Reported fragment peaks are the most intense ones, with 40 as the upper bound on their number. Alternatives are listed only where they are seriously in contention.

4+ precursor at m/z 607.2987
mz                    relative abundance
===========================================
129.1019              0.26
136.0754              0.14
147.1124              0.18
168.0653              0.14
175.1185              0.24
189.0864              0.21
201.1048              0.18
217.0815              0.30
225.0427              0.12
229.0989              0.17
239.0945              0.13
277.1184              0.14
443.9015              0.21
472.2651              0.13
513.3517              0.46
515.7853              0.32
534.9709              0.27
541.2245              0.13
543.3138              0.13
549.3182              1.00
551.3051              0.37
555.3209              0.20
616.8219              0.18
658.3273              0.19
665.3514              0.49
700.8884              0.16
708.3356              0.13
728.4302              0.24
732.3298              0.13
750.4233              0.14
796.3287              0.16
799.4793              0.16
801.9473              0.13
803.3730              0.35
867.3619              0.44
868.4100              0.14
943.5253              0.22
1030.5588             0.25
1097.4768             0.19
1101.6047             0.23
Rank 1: SEILHSSNNDPMASGSASQPLKR - 0.99
Modifications: none; Formula: C99H164N32O37S; Theoretical neutral mass: 2425.1656 Da; Cleavages seen: 11 of 22; Stretches of unproven order: S1-E2, I3-N8, N9-D10, G15-S16, S18-Q19, P20-K22
Assigned peaks: {"y1+": 175.1185, "a2+": 189.0864, "int PM-CO": 201.1048, "b2+": 217.0815, "int PM": 229.0989, "y13+++": 443.9015, "y9++": 472.2651, "y4+": 513.3517, "y10++": 515.7853, "y11++": 551.3051, "y12++": 616.8219, "y13++": 665.3514, "y6+": 728.4302, "y7+": 799.4793, "b8+": 868.4100, "y9+": 943.5253, "y10+": 1030.5588, "b10+": 1097.4768, "y11+": 1101.6047}

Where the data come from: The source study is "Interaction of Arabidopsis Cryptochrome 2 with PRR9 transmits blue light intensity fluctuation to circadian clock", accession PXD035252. Sampled organism(s): Arabidopsis thaliana. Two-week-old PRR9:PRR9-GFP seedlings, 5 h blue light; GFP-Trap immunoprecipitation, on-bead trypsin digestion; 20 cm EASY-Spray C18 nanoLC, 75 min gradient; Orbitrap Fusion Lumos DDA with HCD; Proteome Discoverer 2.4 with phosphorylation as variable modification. Experimental condition: genotype: PRR9:PRR9-GFP transgenic; material: seedlings; treatment: blue light 40 µmol m-2 s-1; time: 5 h blue light from ZT0 (ZT5); medium: MS medium with 3% sucrose; extract: GFP-Trap immunoprecipitation of PRR9-GFP, on-bead trypsin digest. Digestion was done with trypsin. Fragmentation: HCD; instrument: Orbitrap Fusion Lumos.